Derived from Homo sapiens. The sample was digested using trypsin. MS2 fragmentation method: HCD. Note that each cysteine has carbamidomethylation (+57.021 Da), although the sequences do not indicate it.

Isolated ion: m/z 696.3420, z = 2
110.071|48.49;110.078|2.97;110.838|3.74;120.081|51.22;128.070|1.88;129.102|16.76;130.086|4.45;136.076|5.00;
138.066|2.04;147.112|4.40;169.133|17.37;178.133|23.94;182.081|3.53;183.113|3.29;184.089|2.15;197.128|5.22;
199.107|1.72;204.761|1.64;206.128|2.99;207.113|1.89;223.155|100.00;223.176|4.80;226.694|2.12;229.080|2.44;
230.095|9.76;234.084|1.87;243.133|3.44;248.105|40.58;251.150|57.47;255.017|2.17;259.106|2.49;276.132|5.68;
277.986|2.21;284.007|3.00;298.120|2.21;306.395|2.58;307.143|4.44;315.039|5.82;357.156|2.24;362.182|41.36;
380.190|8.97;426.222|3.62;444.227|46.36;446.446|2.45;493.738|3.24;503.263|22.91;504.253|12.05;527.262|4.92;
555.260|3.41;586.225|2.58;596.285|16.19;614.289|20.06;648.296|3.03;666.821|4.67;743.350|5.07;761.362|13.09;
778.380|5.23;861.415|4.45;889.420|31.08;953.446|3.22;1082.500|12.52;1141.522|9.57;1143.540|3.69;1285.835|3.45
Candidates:
#1 HIEFSFQPVCK - 0.99
Chemical formula: C64H94N16O17S | Monoisotopic mass: 1390.6704 Da | Precursor mass error: -0.7 ppm | Share of listed intensity explained: 67% | Cleavages seen: 9 of 10 | Protein match: Interleukin-37 (IL37, Q9NZH6) | Location: 198-208 | Order taken from the database: H1-I2
Marked peaks: 147.11 y1; 307.14 y2; 503.26 y4; 778.38 y6; 1141.52 y9; 251.15 b2; 380.19 b3; 527.26 b4; 614.29 b5; 761.36 b6; 889.42 b7; 493.74 b8(2+); 129.10 y1-H2O; 130.09 y1-NH3; 362.18 b3-H2O; 596.29 b5-H2O; 743.35 b6-H2O; 223.16 a2; 169.13 PV-CO internal; 197.13 PV internal; 243.13 IE internal; 276.13 FQ internal; 357.16 PVC internal; 110.07 imm H; 120.08 imm F